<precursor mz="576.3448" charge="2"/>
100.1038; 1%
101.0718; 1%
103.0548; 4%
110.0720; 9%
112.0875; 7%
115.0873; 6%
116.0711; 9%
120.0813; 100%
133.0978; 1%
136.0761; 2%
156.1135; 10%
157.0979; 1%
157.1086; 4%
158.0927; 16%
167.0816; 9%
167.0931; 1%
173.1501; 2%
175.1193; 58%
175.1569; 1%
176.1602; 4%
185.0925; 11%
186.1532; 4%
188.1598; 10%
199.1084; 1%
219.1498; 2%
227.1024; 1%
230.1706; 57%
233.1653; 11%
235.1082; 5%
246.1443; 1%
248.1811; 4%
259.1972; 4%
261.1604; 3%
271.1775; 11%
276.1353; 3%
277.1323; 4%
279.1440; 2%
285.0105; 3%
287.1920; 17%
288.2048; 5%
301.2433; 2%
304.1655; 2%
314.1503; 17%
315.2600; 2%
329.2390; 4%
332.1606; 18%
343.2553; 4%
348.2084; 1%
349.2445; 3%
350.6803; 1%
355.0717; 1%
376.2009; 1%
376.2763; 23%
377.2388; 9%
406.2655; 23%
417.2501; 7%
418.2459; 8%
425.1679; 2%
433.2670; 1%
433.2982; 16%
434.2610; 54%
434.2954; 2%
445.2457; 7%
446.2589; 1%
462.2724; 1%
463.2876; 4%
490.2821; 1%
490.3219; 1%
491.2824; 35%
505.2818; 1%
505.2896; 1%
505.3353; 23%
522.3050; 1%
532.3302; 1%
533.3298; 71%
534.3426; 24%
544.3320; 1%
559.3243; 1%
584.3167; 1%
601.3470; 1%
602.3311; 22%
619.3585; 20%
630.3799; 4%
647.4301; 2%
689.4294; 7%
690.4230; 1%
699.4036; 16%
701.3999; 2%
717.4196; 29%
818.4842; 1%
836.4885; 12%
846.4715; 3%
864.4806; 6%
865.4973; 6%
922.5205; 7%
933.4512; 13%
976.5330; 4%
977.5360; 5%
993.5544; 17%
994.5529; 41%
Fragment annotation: 175.12 y1 +R; 288.20 y2 +L; 522.31 y4 +SF; 619.36 y5 +P; 865.50 y7 +FV; 287.19 b1 +[+229.1629]-G; 434.26 b2 +F; 533.33 b3 +V; 630.38 b4 +P; 717.42 b5 +S; 864.48 b6 +F; 157.11 y1-H2O; 158.09 y1-NH3; 271.18 y2-NH3; 418.25 y3-NH3; 505.28 y4-NH3; 601.35 y5-H2O; 602.33 y5-NH3; 701.40 y6-NH3; 699.40 b5-H2O; 846.47 b6-H2O; 259.20 a1; 406.27 a2; 505.34 a3; 836.49 a6; 157.10 internal-PS-CO; 167.08 internal-PS-H2O; 185.09 internal-PS; 233.17 internal-FL-CO; 235.11 internal-SF; 261.16 internal-FL; 314.15 internal-PSF-H2O; 332.16 internal-PSF; 445.25 internal-PSFL; 112.09 immonium R-NH3; 120.08 immonium F; 230.17 cleaved tag
Proposed sequence: [+229.1629]-GFVPSFLR
ID confidence: almost certain
Modified residues: a TMT 6/10/11-plex tag on the N-terminus | Formula: C53[13C]4H87N12[15N]O12 | Explained intensity: 66% | Backbone bonds with an ion: 7 of 7 | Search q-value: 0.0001 | Protein: Putative mitochondrial transporter UCP3 (Ucp3, P56501) | Measured neutral mass: 1150.675 Da | Order not fixed by the main ion series: none

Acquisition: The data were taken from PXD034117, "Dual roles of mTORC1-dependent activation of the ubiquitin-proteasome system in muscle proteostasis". Species: Mus musculus. Recorded for this sample: material: skeletal muscle. The peptides come from proteins digested with trypsin. Spectrometer: Q Exactive HF.